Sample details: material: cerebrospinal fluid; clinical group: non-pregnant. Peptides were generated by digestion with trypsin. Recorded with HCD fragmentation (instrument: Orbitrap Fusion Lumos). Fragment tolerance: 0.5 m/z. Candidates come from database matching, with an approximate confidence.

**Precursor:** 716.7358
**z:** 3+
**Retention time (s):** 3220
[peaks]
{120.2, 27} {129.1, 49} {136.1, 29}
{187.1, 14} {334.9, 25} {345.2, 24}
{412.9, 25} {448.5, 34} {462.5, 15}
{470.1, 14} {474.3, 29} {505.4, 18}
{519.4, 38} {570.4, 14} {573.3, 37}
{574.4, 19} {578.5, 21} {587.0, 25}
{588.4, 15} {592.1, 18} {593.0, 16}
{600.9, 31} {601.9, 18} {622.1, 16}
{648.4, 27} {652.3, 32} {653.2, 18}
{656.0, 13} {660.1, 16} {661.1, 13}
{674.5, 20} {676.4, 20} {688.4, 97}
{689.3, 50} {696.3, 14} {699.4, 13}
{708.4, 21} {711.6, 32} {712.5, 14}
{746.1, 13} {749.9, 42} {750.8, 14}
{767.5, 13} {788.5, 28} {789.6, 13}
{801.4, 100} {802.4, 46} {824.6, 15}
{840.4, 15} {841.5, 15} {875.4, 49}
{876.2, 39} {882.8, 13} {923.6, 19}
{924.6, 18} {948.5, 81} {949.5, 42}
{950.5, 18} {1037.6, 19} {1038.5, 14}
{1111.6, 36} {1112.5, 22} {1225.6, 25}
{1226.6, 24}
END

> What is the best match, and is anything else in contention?
1. ARKQIVAGVNYFLDVELGR | 99%

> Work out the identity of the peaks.
y7+ 801.4, y6+ 688.4, y8+ 948.5, y6+ isotope 689.3, y7+ isotope 802.4, y8+ isotope 949.5, b10++ 519.4, y5+ 573.3, y9+ 1111.6, b11++ 600.9, imm(Y) 136.1, y4+ 474.3, b14++ 788.5, imm(F) 120.2, y10+ 1225.6, b8++ 412.9, y10+ isotope 1226.6, y3+ 345.2, y9+ isotope 1112.5, b12++ 674.5, b10+ 1037.6, b9+ 923.6, b9++ 462.5, b8+ 824.6, b6+ 696.3, b10+ isotope 1038.5, b7+ 767.5